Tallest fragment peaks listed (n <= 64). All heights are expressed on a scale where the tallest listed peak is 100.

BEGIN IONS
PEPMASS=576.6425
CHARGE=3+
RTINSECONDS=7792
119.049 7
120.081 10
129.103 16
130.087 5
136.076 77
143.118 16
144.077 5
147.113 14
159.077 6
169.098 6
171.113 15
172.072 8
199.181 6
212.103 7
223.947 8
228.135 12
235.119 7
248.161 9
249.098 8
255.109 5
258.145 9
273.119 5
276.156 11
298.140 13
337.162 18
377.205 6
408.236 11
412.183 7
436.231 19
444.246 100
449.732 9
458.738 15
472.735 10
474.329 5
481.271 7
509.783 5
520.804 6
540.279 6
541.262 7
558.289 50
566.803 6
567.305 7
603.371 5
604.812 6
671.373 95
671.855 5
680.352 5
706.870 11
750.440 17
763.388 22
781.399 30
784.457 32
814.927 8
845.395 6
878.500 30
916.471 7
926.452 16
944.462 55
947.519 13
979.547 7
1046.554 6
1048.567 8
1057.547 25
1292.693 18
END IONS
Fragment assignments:
y1 +K 147.113
y2 +E 276.156
y4 +PA 444.246
y5 +N 558.289
y6 +L 671.373
y7 +I 784.457
y8 +Y 947.519
y9 +T 1048.567
y11 +PF 1292.693
y14++ +AQH 814.927
b2 +VA 171.113
b4 +QH 436.231
b6 +PF 680.352
b7 +T 781.399
b8 +Y 944.462
b8++ 472.735
b9 +I 1057.547
y1-H2O 129.103
y1-NH3 130.087
y2-H2O 258.145
y5-H2O 540.279
y5-NH3 541.262
y12-NH3++ 706.870
b7-H2O 763.388
b8-H2O 926.452
a2 143.118
a4 408.236
a8 916.471
int(PA) 169.098
int(NP) 212.103
int(LN) 228.135
int(HP) 235.119
int(PAE) 298.140
int(AQH) 337.162
int(NPAE) 412.183
F immonium 120.081
Y immonium 136.076
Match: VAQHPFTYILNPAEK
Conf.: 0.99
Molecular formula: C81H122N20O22; Monoisotopic mass: 1726.9043 Da; Precursor error: +0.8 ppm; Organism: Drosophila melanogaster

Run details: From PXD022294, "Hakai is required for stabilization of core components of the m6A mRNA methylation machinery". Source species: Drosophila melanogaster. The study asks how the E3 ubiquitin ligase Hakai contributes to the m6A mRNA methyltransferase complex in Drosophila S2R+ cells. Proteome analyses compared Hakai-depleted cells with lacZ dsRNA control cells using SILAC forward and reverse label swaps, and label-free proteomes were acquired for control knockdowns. Conditions of this sample: strain: S2R+; material: cells; genotype: control knockdown (lacZ dsRNA). Digestion: trypsin. Fragment spectra were generated by HCD and measured on Q Exactive Plus.